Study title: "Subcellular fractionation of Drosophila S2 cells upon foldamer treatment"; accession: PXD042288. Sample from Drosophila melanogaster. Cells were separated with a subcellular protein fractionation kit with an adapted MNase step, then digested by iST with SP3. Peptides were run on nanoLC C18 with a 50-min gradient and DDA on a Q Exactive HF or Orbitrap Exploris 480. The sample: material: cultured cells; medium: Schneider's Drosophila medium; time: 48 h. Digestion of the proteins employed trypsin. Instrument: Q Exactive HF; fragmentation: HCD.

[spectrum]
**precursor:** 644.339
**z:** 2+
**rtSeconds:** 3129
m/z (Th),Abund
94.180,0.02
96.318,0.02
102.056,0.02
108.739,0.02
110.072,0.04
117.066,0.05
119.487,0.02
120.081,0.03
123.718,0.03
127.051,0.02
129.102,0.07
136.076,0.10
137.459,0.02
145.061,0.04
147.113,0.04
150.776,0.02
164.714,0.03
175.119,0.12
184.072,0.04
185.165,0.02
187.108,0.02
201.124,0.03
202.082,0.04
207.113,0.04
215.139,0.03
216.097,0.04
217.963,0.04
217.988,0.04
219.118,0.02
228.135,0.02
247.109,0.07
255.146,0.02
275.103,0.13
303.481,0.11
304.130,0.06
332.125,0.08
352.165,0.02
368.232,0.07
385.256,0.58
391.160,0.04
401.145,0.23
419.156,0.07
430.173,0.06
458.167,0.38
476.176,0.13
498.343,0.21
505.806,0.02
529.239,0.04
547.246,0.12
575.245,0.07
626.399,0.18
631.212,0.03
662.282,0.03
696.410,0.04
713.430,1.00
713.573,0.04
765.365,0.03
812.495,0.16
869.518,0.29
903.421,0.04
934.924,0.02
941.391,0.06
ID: (pyro)-QYGSGVSQLPLR (confidence 99%)
PTMs: cyclisation to pyroglutamate on the N-terminus | Monoisotopic mass: 1286.6619 Da | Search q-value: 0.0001 | Source protein: Bifunctional purine biosynthesis protein ATIC (BEST:GH11240, Q9VC18) | Location: 194-205 | Order taken from the database: Q1-Y2, P10-L11
Fragment assignments:
* 117.066 = internal-GS-CO
* 127.051 = internal-GS-H2O
* 136.076 = imm Y
* 145.061 = internal-GS
* 175.119 = y1
* 184.072 = internal-GSG-H2O
* 187.108 = internal-VS
* 202.082 = internal-GSG
* 216.097 = internal-SQ
* 247.109 = a2
* 275.103 = b2
* 304.130 = a3
* 332.125 = b3
* 368.232 = y3-NH3
* 385.256 = y3
* 391.160 = a4
* 401.145 = b4-H2O
* 419.156 = b4
* 458.167 = b5-H2O
* 476.176 = b5
* 498.343 = y4
* 575.245 = b6
* 626.399 = y5
* 662.282 = b7
* 696.410 = y6-NH3
* 713.430 = y6
* 812.495 = y7
* 869.518 = y8
* 903.421 = b9